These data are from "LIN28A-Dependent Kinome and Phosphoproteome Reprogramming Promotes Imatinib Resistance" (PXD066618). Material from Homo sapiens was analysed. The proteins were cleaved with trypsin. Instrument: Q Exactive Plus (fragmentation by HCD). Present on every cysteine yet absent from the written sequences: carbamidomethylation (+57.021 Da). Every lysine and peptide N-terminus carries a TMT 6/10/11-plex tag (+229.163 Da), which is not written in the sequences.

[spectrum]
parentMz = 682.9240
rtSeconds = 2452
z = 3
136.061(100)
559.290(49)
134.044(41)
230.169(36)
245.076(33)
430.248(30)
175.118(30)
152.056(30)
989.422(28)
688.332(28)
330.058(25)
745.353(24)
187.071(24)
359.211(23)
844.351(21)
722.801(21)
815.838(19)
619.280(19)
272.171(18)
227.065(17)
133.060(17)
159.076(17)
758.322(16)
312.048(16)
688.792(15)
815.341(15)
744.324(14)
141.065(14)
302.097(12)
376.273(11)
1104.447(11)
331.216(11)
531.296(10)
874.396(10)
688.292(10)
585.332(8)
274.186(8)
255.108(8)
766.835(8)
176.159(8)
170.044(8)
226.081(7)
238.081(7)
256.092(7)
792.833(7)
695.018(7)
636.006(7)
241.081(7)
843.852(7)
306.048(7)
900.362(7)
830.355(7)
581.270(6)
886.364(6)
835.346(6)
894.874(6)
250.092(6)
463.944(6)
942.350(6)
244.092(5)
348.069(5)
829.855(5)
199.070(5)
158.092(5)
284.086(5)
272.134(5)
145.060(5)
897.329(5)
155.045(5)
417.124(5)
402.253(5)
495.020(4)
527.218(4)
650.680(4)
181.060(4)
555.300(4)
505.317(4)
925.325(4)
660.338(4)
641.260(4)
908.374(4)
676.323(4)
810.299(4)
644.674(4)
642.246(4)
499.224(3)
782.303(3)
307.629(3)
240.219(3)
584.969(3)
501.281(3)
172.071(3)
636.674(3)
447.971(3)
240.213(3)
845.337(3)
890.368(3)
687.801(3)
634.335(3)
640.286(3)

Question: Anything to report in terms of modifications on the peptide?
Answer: Yes. What should be reported: phosphorylation on S11.

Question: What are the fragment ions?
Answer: 134.044 -> y1 +D, 359.211 -> b1 +E, 430.248 -> b2 +A, 559.290 -> b3 +E, 688.332 -> b4 +E, 745.353 -> b5 +G, 874.396 -> b6 +E, 989.422 -> b7 +D, 1104.447 -> b8 +D, 688.292 -> b10++ +RD, 245.076 -> y2-H2O, 302.097 -> y3-H2O, 417.124 -> y4-NH3, 845.337 -> y8-H3PO4, 722.801 -> b11-H3PO4++, 758.322 -> b12-H3PO4++, 815.341 -> b13-H3PO4++, 843.852 -> b14-H3PO4++, 908.374 -> b15-H3PO4++, 331.216 -> a1, 402.253 -> a2, 531.296 -> a3, 660.338 -> a4, 230.169 -> intact tag, 688.792 -> b10++ M+1, 815.838 -> b13-H3PO4++ M+1

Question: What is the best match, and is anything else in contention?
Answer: EAEEGEDDRDS(+79.97)ANGED
Estimated probability: 0.99

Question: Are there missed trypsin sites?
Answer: Yes, 1; the enzyme did not cut after R9.